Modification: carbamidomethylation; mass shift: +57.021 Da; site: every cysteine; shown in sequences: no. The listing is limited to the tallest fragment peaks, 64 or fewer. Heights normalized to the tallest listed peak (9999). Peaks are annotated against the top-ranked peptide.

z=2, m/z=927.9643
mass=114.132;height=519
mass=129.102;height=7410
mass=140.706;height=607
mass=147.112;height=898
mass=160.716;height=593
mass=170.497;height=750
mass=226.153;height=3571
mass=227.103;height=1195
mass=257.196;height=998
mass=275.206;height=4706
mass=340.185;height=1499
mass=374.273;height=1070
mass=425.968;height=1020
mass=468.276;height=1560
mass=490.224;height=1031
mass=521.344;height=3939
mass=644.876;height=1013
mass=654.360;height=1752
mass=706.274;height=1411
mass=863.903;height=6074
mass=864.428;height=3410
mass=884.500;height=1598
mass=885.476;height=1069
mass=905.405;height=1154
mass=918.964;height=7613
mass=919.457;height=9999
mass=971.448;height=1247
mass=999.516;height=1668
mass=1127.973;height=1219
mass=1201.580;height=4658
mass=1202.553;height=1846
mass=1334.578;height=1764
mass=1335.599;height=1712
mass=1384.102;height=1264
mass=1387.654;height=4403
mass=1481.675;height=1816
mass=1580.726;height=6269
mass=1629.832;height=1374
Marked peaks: 129.102 -> y1-H2O, 147.112 -> y1, 226.153 -> b2, 227.103 -> int PE, 257.196 -> y2-H2O, 275.206 -> y2, 340.185 -> int PEL, 374.273 -> y3, 468.276 -> b4, 521.344 -> y4, 654.360 -> b5, 863.903 -> y14^2, 884.500 -> y7, 918.964 -> precursor-H2O^2, 919.457 -> precursor-NH3^2, 971.448 -> b8, 999.516 -> y8, 1201.580 -> y10, 1202.553 -> b10-NH3, 1334.578 -> b11, 1387.654 -> y11, 1481.675 -> b12, 1580.726 -> b13
Likeliest peptide: KPELWSDDFTDFVKK
Probability: 0.99
Modifications: none
Mass error: -3.2 ppm
Bond coverage: 10 of 14
Species: Homo sapiens
Precursor neutral mass: 1853.914 Da
Order not shown by the fragments: E3-L4, S6-D7, F9-D11

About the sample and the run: The sample derives from Homo sapiens. Protease for the digest: trypsin. Acquired with HCD fragmentation.